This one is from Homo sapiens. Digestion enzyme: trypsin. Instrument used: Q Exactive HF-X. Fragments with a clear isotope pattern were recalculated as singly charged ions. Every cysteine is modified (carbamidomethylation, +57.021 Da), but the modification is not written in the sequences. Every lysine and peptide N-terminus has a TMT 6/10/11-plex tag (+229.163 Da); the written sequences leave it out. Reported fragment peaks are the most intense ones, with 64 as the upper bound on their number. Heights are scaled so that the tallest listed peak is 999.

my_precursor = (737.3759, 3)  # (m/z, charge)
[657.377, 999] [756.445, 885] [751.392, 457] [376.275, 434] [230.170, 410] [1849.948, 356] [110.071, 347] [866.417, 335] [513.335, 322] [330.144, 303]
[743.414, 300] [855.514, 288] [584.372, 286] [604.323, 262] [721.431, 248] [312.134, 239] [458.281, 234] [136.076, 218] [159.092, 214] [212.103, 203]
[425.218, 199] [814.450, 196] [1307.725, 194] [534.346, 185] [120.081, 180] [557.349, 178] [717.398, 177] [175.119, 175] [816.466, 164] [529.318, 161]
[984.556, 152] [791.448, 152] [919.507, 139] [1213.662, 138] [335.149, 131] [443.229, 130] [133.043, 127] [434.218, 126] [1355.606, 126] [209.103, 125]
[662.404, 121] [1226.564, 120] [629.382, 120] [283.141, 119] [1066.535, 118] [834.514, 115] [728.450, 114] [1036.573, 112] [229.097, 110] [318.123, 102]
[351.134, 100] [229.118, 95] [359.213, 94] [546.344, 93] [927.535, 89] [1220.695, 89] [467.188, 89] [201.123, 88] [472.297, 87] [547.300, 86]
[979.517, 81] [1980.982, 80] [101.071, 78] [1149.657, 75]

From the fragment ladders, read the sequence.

Precursor m/z = 737.3759, charge = 3+, neutral mass = 2209.106 Da.

y ladder (C-terminus first), start = water + proton (19.018):
y1 175.119: +156.101 = R
y2 335.149: +160.030 = C(+57.02)
y3 434.218: +99.069 = V
y4 547.300: +113.082 = L/I
y5 604.323: +57.023 = G
y6 751.392: +147.069 = F
y7 866.417: +115.025 = D
y9 1066.535: +200.118 = a gap (could be L/I + S, or T + V, in either order)
y10 1226.564: +160.029 = C(+57.02)
y11 1355.606: +129.042 = E
Difference between MH+ and the last y ion: 854.51 = a stretch of undetermined residues

b series | from N-terminus | start H+ (1.007):
b1 359.213: +358.206 = E with the terminal +229.16
b2 472.297: +113.084 = L/I
b3 529.318: +57.021 = G
b4 657.377: +128.059 = Q
b5 756.445: +99.068 = V
b6 855.514: +99.069 = V
b7 984.556: +129.042 = E

Partial sequence: ELGQVVEC<gap 200.118>DFGLVCR. Leu and Ile weigh the same, so both are written L.

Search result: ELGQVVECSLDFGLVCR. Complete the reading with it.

Gap 200.118 -> SL (200.116)
Whole peptide: calculated 2209.107 Da, measured 2209.106.

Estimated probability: 0.99
Assignments: 175.119 is y1+ | 335.149 is y2+ | 434.218 is y3+ | 547.300 is y4+ | 604.323 is y5+ | 751.392 is y6+ | 866.417 is y7+ | 1066.535 is y9+ | 1226.564 is y10+ | 1355.606 is y11+ | 359.213 is b1+ | 472.297 is b2+ | 529.318 is b3+ | 657.377 is b4+ | 756.445 is b5+ | 855.514 is b6+ | 984.556 is b7+ | 318.123 is y2-NH3+ | 629.382 is a4+ | 728.450 is a5+ | 101.071 is imm Q | 120.081 is imm F | 133.043 is imm C(cam) | 230.170 is intact tag